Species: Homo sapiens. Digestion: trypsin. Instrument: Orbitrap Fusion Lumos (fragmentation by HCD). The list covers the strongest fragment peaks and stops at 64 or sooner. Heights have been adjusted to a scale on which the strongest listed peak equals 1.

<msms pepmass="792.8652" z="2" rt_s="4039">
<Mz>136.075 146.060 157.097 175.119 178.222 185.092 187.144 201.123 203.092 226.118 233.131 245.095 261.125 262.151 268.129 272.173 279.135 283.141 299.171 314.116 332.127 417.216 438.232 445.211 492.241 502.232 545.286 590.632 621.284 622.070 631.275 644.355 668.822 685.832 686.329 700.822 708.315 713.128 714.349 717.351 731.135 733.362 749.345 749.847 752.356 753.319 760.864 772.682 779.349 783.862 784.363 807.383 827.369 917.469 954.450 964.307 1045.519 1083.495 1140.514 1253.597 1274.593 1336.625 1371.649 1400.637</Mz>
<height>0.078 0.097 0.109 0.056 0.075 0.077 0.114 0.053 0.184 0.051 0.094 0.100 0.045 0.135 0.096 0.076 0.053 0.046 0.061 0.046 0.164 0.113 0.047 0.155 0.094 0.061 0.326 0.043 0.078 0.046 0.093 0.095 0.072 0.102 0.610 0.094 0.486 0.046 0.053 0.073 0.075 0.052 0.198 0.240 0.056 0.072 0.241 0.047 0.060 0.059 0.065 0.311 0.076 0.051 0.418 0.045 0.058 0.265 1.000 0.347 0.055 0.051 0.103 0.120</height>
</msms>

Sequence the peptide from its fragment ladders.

Charge 2+ and m/z 792.8652 put the neutral mass of the precursor at 1583.716 Da.

y ladder from the C-terminus, baseline water + proton = 19.018:
y1 175.119: +156.101 = R
y2 262.151: +87.032 = S
y4 492.241: +230.090 = a gap (could be E + T, or M + V, in either order)
y5 621.284: +129.043 = E
y6 708.315: +87.031 = S
y7 807.383: +99.068 = V
y8 954.450: +147.067 = F
y9 1083.495: +129.045 = E
y10 1140.514: +57.019 = G
y11 1253.597: +113.083 = L/I
y12 1400.637: +147.040 = M(+15.99)
What is left from the last y ion to MH+: 184.09 = a gap (could be P + S, in either order)

b series (read from the N-terminus; start 1.007, a proton):
b2 185.092: +184.085 = a gap (could be P + S, in either order)
b3 332.127: +147.035 = M(+15.99)
b4 445.211: +113.084 = L/I
b5 502.232: +57.021 = G
b6 631.275: +129.043 = E

What the steps support is <184.085>M[Oxidation]LGEFVSE<230.090>SR; they leave the rest open. L stands for leucine or isoleucine, which have the same mass.

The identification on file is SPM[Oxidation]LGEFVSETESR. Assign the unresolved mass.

SP weighs 184.085, for the gap of 184.085.
TE weighs 230.090, for the gap of 230.090.
Total: 1583.714 Da calculated, 1583.716 Da from the precursor.

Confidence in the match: 0.99
Fragment ions:
m/z 175.119: y1
m/z 262.151: y2
m/z 492.241: y4
m/z 621.284: y5
m/z 708.315: y6
m/z 807.383: y7
m/z 954.450: y8
m/z 1083.495: y9
m/z 1140.514: y10
m/z 1253.597: y11
m/z 1400.637: y12
m/z 700.822: y12^2
m/z 749.345: y13^2
m/z 185.092: b2
m/z 332.127: b3
m/z 445.211: b4
m/z 502.232: b5
m/z 631.275: b6
m/z 668.822: y12-64^2
m/z 717.351: y13-64^2
m/z 268.129: b3-64
m/z 314.116: b3-18
m/z 438.232: b5-64
m/z 714.349: b7-64
m/z 157.097: a2
m/z 417.216: a4
m/z 760.864: prec-64^2
m/z 783.862: prec-18^2
m/z 233.131: internal M[Oxidation]L-28
m/z 245.095: internal PM[Oxidation]
m/z 261.125: internal M[Oxidation]L
m/z 749.847: y13^2 iso1
m/z 784.363: prec-18^2 iso1